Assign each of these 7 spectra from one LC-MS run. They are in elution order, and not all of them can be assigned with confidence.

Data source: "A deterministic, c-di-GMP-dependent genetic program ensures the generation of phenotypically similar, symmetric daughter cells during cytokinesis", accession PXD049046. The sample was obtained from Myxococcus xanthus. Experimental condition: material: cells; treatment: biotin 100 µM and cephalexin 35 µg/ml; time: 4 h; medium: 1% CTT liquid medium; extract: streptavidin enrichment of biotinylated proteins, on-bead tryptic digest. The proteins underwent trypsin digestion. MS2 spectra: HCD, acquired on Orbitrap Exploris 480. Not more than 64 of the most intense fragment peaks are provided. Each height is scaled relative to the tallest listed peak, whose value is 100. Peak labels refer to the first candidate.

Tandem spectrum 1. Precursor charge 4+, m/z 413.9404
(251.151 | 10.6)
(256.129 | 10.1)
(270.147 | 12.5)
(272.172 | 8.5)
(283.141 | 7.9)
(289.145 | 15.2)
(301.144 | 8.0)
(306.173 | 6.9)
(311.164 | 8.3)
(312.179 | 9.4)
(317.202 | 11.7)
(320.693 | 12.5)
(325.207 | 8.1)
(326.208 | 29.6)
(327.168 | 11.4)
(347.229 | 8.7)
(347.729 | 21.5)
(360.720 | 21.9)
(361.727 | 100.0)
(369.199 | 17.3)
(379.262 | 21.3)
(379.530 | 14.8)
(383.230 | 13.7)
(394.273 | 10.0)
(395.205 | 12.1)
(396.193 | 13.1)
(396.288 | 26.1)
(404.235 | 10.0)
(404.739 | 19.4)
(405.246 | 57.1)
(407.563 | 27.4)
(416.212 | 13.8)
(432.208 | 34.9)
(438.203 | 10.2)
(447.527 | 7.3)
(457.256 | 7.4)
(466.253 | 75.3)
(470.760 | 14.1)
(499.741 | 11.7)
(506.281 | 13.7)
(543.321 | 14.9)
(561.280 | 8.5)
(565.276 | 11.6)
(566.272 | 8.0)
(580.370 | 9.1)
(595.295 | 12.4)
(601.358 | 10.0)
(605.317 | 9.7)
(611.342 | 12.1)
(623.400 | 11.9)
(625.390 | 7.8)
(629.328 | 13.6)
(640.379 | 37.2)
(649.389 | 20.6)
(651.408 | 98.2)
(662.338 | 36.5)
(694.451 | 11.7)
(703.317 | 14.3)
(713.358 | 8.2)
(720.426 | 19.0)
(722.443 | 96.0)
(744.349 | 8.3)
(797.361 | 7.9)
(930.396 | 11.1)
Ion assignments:
mz,ion
466.253,y4
369.199,y3
289.145,y5-H2O^2
595.295,y5
312.179,y2
561.280,b6-NH3
797.361,y7
447.527,y11^3
Sequence: GAALHQDYSDEPGHR
Certainty: 90%
Theoretical neutral mass: 1651.7339 Da
Precursor error: -0.8 ppm
Intensity explained: 12%
Residues the ladder does not order: G1-L4, H5-Y8, S9-D10, H14-R15

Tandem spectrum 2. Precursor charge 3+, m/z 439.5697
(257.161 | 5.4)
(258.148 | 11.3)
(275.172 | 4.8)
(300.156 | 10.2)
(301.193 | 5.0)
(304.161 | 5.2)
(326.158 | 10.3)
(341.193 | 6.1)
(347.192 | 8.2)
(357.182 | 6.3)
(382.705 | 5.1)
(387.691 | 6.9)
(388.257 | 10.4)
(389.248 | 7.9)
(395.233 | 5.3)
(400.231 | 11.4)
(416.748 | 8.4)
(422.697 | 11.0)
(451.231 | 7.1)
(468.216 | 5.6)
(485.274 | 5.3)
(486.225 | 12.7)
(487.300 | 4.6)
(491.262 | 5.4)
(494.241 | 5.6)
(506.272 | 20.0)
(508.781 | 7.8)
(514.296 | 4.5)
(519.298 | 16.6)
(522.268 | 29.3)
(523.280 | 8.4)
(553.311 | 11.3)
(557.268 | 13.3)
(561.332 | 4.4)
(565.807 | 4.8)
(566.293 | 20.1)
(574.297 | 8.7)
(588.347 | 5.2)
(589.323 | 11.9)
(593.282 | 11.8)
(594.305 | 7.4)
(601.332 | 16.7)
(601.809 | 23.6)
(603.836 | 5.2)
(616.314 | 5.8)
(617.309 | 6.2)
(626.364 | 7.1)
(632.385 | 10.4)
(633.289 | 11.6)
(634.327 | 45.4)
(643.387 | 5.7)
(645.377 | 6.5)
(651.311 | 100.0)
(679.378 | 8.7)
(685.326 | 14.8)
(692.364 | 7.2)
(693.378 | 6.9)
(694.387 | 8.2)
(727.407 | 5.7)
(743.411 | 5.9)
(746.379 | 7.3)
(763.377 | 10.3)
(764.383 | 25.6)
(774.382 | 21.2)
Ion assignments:
mz,ion
519.298,y4
685.326,b6
557.268,b5
486.225,b4
258.148,y2-NH3
632.385,y5
388.257,y3
357.182,b3
743.411,y6-NH3
468.216,b4-H2O
257.161,y2-H2O
275.172,y2
Sequence: ERAEAQLMLQK
Certainty: 99%
Theoretical neutral mass: 1315.6918 Da
Precursor error: -3.5 ppm
Intensity explained: 16%
Organism: Myxococcus xanthus
Residues the ladder does not order: E1-A3, Q10-K11

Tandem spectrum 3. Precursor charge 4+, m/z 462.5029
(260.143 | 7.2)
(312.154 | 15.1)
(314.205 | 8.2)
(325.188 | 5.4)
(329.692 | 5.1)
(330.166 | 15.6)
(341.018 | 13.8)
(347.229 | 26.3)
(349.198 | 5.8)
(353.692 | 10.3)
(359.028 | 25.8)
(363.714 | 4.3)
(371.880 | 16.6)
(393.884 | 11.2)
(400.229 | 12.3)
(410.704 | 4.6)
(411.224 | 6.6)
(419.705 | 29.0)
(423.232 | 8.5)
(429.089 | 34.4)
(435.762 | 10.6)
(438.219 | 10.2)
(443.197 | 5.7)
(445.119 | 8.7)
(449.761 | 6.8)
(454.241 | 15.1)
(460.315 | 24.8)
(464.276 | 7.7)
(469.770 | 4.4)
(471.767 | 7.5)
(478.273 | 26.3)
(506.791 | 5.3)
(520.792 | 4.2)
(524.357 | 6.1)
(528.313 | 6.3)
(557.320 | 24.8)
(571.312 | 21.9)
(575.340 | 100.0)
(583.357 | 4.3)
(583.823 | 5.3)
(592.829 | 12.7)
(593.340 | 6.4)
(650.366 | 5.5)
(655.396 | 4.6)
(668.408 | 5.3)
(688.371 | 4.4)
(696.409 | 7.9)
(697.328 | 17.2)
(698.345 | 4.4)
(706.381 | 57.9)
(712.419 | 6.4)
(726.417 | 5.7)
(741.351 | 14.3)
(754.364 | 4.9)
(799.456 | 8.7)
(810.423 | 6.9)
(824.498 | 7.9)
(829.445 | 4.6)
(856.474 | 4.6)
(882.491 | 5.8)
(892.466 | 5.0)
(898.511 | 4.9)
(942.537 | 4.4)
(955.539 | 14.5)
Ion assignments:
mz,ion
575.340,y5
706.381,y6
347.229,y3
478.273,b10^2
460.315,y4
571.312,b11^2
330.166,internal DLT
312.154,internal DLT-H2O
955.539,b10
400.229,b8^2
353.692,y6^2
438.219,y7-NH3^2
799.456,b8
314.205,internal LTV
260.143,b2
449.761,b9^2
712.419,b7
325.188,internal PAVG
892.466,y7
898.511,b9
655.396,b6
688.371,y6-H2O
Sequence: MKKPAVGSVGWMDLTVK
Certainty: 99%
Theoretical neutral mass: 1845.9845 Da
Precursor error: -1.1 ppm
Intensity explained: 50%
Residues the ladder does not order: M1-K2, K3-V6, T15-K17

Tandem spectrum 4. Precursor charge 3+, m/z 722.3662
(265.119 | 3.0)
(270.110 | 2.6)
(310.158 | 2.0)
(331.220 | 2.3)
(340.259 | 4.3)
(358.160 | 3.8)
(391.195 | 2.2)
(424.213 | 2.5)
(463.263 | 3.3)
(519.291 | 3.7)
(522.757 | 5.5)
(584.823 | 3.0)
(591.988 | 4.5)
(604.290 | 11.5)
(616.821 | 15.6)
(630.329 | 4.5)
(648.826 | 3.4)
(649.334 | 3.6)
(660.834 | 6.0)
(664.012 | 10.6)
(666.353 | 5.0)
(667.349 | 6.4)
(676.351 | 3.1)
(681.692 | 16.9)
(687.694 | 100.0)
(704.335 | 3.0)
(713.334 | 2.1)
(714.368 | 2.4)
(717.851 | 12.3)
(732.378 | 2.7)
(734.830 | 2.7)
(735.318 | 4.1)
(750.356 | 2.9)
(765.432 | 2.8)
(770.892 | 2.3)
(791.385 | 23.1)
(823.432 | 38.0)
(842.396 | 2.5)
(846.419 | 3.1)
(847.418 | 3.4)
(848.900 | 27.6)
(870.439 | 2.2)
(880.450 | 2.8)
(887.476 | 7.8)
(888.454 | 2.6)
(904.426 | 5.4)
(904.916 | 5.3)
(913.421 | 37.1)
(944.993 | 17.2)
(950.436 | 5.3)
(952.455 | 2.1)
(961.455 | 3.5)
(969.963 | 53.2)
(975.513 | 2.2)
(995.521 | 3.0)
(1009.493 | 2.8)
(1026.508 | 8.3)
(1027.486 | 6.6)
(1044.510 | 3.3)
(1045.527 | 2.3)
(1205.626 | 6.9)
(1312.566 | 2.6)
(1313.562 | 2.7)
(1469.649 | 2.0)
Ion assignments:
mz,ion
969.963,y15^2
913.421,y14^2
848.900,y13^2
791.385,y12^2
717.851,y11^2
604.290,y9^2
1026.508,y16^2
1027.486,y8-NH3
660.834,y10^2
522.757,y8^2
904.916,y14-NH3^2
340.259,b3
358.160,internal LED
961.455,y15-NH3^2
1044.510,y8
331.220,y2
391.195,internal NIY
Sequence: LLLEDFNIYPQTEEERR
Certainty: 99%
Theoretical neutral mass: 2164.0800 Da
Precursor error: -1.5 ppm
Intensity explained: 39%
Residues the ladder does not order: P10-E15

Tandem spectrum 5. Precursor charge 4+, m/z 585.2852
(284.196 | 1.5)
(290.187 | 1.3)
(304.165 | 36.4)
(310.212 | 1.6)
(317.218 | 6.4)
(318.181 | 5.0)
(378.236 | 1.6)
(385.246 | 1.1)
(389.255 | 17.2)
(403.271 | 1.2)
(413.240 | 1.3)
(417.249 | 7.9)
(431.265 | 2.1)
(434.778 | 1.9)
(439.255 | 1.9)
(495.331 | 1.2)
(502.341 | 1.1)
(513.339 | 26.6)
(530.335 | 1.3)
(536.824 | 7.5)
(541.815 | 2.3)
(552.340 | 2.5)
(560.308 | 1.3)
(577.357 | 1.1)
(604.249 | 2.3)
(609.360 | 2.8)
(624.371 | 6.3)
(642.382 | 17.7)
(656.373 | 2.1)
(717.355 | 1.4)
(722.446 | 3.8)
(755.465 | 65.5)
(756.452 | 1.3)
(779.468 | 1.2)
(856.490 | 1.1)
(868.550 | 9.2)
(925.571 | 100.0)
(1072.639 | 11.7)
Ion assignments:
mz,ion
604.249,b5
656.373,y6
717.355,y13^2
856.490,y8
Sequence: GHFDFISTGGYYHSLPGDVLR
Certainty: 60%

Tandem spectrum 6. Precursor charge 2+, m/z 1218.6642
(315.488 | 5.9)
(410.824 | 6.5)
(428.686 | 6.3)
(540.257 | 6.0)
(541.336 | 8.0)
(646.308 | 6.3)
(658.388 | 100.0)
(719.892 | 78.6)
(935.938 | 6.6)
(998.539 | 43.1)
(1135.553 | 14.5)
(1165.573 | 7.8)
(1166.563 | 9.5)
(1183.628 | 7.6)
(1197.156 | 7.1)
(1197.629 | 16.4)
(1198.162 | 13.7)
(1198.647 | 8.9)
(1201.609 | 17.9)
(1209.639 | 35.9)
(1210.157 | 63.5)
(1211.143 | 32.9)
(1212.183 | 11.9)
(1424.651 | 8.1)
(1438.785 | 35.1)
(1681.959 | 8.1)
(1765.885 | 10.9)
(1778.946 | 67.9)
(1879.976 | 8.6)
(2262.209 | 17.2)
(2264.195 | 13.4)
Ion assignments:
mz,ion
658.388,y6
719.892,b15^2
1778.946,b19
1210.157,p-NH3^2
998.539,b11
1209.639,p-H2O^2
1438.785,b15
2262.209,b24
1765.885,y18-NH3
541.336,b6
1183.628,b13
Sequence: ALGSLVLSAADANRVPAGDALAVER
Certainty: 90%
Theoretical neutral mass: 2435.3132 Da
Precursor error: +0.3 ppm
Intensity explained: 68%
Organism: Myxococcus xanthus
Residues the ladder does not order: A1-V6, L7-D11, A12-N13, R14-V15, P16-D19, A20-E24

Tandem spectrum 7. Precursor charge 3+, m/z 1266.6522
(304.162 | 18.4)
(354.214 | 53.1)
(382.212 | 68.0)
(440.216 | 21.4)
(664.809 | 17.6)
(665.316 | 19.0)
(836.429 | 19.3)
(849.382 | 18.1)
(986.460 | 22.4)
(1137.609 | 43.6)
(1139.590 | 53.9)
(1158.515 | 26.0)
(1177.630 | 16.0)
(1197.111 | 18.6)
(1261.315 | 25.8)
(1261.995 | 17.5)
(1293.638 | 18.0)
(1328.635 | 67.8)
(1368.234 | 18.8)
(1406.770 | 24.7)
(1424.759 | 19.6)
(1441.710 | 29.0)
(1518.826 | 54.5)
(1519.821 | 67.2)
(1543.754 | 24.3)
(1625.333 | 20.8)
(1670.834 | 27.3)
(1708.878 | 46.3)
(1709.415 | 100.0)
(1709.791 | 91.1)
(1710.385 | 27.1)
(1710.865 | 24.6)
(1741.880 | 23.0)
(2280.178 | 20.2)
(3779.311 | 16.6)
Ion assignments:
mz,ion
382.212,b5
1328.635,y12
1519.821,b16 M+1
1518.826,b16
354.214,a5
1708.878,y33^2
1441.710,y13
1670.834,y16
1158.515,y10
1741.880,y17
986.460,y8
440.216,internal PVDQ
1625.333,b34-NH3^2
2280.178,y22
665.316,y12^2 M+1
1197.111,y23^2
304.162,y2
849.382,y7
664.809,y12^2
1177.630,b13
Sequence: GPGGIPAGENTILDIIPVDQVAGATIGITAHAMDVEER
Certainty: 90%
Theoretical neutral mass: 3796.9306 Da
Precursor error: +1.1 ppm
Intensity explained: 56%
Residues the ladder does not order: G1-I5, P6-L13, D14-I15, P17-V21, G23-T25, G27-I28, T29-A30, A32-E36, E37-R38